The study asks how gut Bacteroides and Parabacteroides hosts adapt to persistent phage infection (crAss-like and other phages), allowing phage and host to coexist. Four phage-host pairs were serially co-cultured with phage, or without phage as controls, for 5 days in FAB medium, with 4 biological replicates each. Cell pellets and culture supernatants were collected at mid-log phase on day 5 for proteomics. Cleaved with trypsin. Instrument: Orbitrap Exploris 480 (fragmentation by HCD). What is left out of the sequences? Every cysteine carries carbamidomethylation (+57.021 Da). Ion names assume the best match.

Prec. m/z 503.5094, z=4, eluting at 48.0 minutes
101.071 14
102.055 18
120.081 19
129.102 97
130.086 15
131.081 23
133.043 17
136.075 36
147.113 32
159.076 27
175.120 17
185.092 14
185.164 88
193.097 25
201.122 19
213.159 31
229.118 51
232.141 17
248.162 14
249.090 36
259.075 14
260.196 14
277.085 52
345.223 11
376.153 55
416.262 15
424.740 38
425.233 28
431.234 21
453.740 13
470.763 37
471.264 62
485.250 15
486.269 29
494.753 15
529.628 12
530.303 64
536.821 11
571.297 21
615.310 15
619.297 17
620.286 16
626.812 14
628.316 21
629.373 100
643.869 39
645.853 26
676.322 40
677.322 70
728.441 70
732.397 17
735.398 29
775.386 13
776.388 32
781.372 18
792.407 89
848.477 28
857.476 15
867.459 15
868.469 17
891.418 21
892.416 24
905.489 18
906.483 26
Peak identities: 147.113 (y1 +K), 571.297 (y10^2+), 628.316 (b6), 129.102 (y1-H2O), 130.086 (y1-NH3), 626.812 (y11-H2O^2+), 101.071 (imm. Q), 102.055 (imm. E)
Hits:
  SRGQQAIEPVHVM[Oxidation]QGVMK (50%)
  SRGQQAIEPVHVMQGVM[Oxidation]K (10%)
The site of the modification is ambiguous.
Measured neutral mass: 2010.008 Da
Probably co-isolated: M[Oxidation]EVVNALGR/2 at m/z 502.76, with 175.120 (y1), 232.141 (y2), 277.085 (b2), 345.223 (y3), 376.153 (b3), 416.262 (y4), 530.303 (y5), 629.373 (y6), 728.441 (y7)